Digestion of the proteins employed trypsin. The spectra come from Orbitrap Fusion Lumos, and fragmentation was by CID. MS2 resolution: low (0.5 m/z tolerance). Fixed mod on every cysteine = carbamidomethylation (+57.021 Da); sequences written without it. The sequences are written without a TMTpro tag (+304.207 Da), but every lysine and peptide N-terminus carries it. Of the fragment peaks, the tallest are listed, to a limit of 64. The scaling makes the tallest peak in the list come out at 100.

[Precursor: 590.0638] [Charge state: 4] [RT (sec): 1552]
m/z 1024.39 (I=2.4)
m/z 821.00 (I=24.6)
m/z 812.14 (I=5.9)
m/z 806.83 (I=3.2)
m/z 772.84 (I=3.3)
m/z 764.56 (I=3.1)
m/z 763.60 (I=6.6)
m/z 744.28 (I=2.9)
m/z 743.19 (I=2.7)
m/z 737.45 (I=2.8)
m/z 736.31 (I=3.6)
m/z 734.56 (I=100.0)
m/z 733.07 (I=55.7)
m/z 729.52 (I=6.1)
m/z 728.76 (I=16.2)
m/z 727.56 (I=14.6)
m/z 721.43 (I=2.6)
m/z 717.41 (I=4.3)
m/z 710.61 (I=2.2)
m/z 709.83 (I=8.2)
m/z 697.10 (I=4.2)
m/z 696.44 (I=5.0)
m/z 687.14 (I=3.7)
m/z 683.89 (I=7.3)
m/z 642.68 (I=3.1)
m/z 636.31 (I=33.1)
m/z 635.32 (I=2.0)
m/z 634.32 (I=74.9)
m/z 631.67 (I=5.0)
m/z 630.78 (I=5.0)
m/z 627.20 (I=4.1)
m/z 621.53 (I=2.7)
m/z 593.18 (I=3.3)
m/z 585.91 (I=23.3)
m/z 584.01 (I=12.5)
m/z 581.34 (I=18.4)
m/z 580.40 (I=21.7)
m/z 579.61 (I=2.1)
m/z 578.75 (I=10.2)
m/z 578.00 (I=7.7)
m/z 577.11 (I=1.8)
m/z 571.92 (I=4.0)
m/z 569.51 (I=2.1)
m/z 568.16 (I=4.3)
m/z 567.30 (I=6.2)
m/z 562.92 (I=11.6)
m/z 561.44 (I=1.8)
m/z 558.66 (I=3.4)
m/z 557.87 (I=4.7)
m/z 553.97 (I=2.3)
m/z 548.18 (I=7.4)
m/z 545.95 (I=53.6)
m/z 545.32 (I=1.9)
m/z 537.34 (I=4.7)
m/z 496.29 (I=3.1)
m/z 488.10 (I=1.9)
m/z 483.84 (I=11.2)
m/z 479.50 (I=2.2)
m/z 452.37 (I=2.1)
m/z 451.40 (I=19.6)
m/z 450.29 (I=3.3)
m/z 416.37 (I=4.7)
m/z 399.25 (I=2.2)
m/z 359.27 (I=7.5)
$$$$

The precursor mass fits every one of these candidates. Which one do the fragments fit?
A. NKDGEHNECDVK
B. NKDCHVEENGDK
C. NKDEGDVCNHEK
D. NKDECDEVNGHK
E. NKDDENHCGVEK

C
Matched b and y fragment ions: 5 for A, 7 for B, 18 for C, 6 for D and 8 for E.

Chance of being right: 99%
Labelled peaks:
451.40: y1
452.37: y1 isotope
483.84: b3++
545.95: y6++
580.40: y2
585.91: precursor-H2O++++
634.32: b6++
636.31: b11+++
683.89: b7++
696.44: y9++
717.41: y3
821.00: b9++